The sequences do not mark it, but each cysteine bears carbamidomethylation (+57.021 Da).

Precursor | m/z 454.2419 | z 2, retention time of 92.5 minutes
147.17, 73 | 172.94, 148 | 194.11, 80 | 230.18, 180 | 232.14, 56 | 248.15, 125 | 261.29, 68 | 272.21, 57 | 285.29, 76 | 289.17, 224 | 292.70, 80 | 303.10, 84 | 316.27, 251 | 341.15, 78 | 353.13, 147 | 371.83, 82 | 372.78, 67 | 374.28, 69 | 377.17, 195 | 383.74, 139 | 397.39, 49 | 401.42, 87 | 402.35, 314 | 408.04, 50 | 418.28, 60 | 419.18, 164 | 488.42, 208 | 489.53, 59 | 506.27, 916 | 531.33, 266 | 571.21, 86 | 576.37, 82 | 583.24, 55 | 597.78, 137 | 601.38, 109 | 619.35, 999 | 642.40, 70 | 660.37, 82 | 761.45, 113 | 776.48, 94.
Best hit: (fo)-LFLEETK (confidence 0.85)
Modifications: formylation on the N-terminus
Molecular formula: C42H66N8O14
Intensity explained: 63%
Source protein: Apolipoprotein B-100 (APOB, P04114)
Residues: 2468-2474
Taxon: Homo sapiens
Neutral mass: 906.469 Da
Annotated peaks: 147.17 [y1] | 230.18 [y2-18] | 248.15 [y2] | 261.29 [a2] | 289.17 [b2] | 374.28 [a3] | 377.17 [y3] | 383.74 [y6^2] | 402.35 [b3] | 506.27 [y4] | 531.33 [b4] | 601.38 [y5-18] | 619.35 [y5] | 642.40 [b5-18] | 660.37 [b5] | 761.45 [b6]

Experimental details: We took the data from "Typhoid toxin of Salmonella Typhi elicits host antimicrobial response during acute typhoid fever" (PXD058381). Sample from Homo sapiens. Sample conditions: material: blood plasma, immunodepleted of 14 abundant proteins. Proteolysis was carried out with trypsin. The mass spectrometer used was LTQ Orbitrap Elite, with CID as the fragmentation method. Fragments were measured at unit resolution, so match them within 0.5 m/z.